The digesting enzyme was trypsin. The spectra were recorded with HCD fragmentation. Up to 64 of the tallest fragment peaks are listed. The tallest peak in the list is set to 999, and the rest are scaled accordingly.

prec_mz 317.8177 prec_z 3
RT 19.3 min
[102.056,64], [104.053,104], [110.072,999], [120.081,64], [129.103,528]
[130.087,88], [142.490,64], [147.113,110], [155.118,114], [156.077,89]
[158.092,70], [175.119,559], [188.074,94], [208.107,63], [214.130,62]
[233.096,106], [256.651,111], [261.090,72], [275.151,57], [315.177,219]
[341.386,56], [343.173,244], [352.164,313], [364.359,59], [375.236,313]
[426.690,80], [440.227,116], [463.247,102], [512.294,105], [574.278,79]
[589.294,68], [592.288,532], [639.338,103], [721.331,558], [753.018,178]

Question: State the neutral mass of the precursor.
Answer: 950.431 Da, found by subtracting 1.00728 from the m/z and multiplying the difference by 3.

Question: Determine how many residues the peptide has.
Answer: A total of 7 residues.

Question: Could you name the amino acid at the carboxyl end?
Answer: Arginine, symbol R.

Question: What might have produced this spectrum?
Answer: VMEEC(+57.02)KR
Confidence: near certain, 99%

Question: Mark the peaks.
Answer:
175.12 y1
463.25 y3
592.29 y4
721.33 y5
426.69 y6++
158.09 y1-NH3
574.28 y4-H2O
352.16 y5-H2O++
102.06 imm(E)
104.05 imm(M)
Probably co-isolated: RGEPHVTR [z=3] - b2 214.13, b3 343.17, y3 375.24, b4 440.23, y4 512.29